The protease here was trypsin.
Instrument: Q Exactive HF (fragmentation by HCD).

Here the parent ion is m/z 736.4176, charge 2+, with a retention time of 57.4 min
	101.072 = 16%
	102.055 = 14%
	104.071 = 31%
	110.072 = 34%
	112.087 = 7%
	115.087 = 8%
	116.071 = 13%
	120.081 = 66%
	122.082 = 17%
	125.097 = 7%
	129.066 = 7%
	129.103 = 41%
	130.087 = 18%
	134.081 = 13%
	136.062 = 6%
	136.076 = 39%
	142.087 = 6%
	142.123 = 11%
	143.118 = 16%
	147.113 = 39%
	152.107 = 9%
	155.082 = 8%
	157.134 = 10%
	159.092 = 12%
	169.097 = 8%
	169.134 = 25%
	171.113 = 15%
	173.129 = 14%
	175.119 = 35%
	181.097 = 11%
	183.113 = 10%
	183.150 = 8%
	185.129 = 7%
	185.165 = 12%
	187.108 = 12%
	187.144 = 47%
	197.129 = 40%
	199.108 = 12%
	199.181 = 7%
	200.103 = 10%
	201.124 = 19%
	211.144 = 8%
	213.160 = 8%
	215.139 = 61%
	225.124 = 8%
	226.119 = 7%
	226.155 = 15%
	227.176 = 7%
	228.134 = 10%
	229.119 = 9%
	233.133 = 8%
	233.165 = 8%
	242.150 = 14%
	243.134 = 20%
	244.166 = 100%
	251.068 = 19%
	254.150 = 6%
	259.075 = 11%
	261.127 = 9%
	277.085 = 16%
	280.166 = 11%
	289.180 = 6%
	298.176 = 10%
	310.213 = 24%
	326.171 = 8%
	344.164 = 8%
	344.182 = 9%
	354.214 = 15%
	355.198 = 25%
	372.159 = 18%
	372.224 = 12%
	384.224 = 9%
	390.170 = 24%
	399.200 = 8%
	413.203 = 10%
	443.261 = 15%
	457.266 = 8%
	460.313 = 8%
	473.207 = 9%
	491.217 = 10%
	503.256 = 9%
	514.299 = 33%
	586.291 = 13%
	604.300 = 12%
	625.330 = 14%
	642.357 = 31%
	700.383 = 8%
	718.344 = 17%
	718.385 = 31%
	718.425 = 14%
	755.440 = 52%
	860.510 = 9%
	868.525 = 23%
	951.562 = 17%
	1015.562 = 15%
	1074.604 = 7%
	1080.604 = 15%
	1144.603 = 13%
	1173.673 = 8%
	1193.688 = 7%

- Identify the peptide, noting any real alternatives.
  LTIEM[Oxidation]ILQAAQPK
Confidence in the match: 0.99
Alternatives: none in contention

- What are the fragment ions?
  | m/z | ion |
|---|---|
| 244.166 | y2 |
| 215.139 | b2 |
| 755.440 | y7 |
| 187.144 | a2 |
| 129.103 | y1-H2O |
| 197.129 | b2-H2O |
| 147.113 | y1 |
| 514.299 | y5 |
| 642.357 | y6 |
| 355.198 | y3-NH3 |
| 310.213 | b3-H2O |
| 390.170 | int(IEM[Oxidation]) |
| 868.525 | y8 |
| 372.159 | int(IEM[Oxidation]-H2O) |
| 130.087 | y1-NH3 |
| 951.562 | y9-CH4SO |
| 101.072 | imm. Q |
| 354.214 | y3-H2O |
| 1080.604 | y10-CH4SO |
| 226.155 | y2-H2O |
| 443.261 | y4 |
| 1015.562 | y9 |
| 102.055 | imm. E |
| 625.330 | y6-NH3 |
| 1144.603 | y10 |
| 586.291 | b5-H2O |
| 604.300 | b5 |
| 372.224 | y3 |
| 491.217 | int(TIEM[Oxidation]) |
| 503.256 | int(IEM[Oxidation]I) |
| 344.182 | int(TIE) |
| 384.224 | int(LQAA) |
| 399.200 | int(QAAQ) |
| 457.266 | b4 |
| 326.171 | int(TIE-H2O) |
| 1193.688 | y11-CH4SO |

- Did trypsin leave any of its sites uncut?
  None.